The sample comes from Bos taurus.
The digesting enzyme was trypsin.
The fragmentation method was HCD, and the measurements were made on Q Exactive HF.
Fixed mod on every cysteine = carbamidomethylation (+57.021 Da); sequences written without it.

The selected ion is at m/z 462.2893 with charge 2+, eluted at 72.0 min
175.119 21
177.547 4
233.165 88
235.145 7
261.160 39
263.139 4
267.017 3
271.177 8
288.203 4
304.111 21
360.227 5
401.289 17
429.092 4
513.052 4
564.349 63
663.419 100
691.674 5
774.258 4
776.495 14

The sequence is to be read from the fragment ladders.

Charge 2+ and m/z 462.2893 put the neutral mass of the precursor at 922.564 Da.

Start at 19.018 (water plus a proton) and follow the y series from the C-terminus:
y1 175.119: +156.101 = R
y2 288.203: +113.084 = L/I
y3 401.289: +113.086 = L/I
y4 564.349: +163.060 = Y
y5 663.419: +99.070 = V
y6 776.495: +113.076 = L/I
Final y -> MH+: 147.08 = F

We read the b series from the N-terminus, starting from a proton (1.007):
b2 261.160: +260.153 = a gap consistent with F + L/I
b3 360.227: +99.067 = V

The peptide FLVYIIR is the match, with a theoretical mass of 922.564 Da. These steps cannot tell L from I.

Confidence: 98%
Marked peaks: 663.42 (y5), 233.17 (a2), 564.35 (y4), 261.16 (b2), 175.12 (y1), 401.29 (y3), 776.50 (y6), 271.18 (y2-NH3), 235.15 (int. VY-CO), 360.23 (b3), 263.14 (int. VY), 288.20 (y2)